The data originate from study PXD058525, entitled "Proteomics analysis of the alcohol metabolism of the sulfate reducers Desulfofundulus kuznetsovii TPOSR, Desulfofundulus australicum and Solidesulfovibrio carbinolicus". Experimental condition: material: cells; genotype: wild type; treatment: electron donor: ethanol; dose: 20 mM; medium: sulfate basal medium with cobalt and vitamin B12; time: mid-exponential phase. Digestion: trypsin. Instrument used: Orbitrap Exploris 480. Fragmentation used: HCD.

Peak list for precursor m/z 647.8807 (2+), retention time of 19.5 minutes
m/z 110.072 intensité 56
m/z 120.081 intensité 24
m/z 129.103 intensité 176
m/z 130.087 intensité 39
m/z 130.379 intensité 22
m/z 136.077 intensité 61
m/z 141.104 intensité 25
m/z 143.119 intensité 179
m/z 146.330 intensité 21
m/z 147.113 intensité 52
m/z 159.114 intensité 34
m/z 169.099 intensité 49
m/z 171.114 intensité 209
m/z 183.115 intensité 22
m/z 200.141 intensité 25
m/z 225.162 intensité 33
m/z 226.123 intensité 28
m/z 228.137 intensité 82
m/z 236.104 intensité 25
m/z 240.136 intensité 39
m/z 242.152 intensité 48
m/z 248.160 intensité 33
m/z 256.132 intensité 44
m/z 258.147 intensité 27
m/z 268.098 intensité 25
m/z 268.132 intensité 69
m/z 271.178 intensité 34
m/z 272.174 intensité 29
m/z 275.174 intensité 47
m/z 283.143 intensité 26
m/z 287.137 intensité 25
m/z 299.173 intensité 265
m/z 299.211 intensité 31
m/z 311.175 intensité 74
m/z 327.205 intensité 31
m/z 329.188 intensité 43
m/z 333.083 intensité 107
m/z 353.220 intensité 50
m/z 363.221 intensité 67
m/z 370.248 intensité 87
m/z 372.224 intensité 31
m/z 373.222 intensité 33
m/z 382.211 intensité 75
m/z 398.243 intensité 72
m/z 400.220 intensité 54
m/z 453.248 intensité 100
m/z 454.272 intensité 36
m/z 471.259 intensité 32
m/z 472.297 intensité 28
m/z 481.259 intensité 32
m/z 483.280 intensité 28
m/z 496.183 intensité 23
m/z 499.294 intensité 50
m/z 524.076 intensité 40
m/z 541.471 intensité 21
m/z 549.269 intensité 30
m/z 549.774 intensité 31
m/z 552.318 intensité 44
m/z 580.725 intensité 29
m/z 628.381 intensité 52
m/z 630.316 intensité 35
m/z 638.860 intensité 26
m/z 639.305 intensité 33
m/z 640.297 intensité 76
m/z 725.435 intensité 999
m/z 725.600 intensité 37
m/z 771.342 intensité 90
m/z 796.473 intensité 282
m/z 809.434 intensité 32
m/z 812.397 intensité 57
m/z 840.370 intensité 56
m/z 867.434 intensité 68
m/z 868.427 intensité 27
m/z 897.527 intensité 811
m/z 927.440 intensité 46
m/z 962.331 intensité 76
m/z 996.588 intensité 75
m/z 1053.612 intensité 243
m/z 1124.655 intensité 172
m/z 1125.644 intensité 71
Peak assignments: 272.174 [y_2] | 373.222 [y_3] | 628.381 [y_6] | 725.435 [y_7] | 363.221 [y_7^2] | 796.473 [y_8] | 897.527 [y_9] | 996.588 [y_10] | 1053.612 [y_11] | 1124.655 [y_12] | 171.114 [b_2] | 242.152 [b_3] | 299.173 [b_4] | 398.243 [b_5] | 499.294 [b_6] | 552.318 [b_7-H2O] | 143.119 [a_2] | 271.178 [a_4] | 370.248 [a_5] | 141.104 [int(AP-CO)] | 169.099 [int(AP)] | 228.137 [int(VAG)] | 240.136 [int(GVT-H2O)] | 258.147 [int(GVT)] | 327.205 [int(VAGV)] | 353.220 [int(PGVV)] | 454.272 [int(PGVVT)]
Match: AVAGVTAPGVVTPR, 99%
Modifications: none | Chemical formula: C57H99N17O17 | Precursor mass error: +4.9 ppm | Share of listed intensity explained: 63% | Backbone bonds with an ion: 9 of 13 | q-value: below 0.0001 | From protein: Type I-E CRISPR-associated protein Cas5/CasD (cas5e, A0A4P6HLJ2) | Precursor neutral mass: 1293.747 Da | Residues the ladder does not order: A1-V2, G9-V11, P13-R14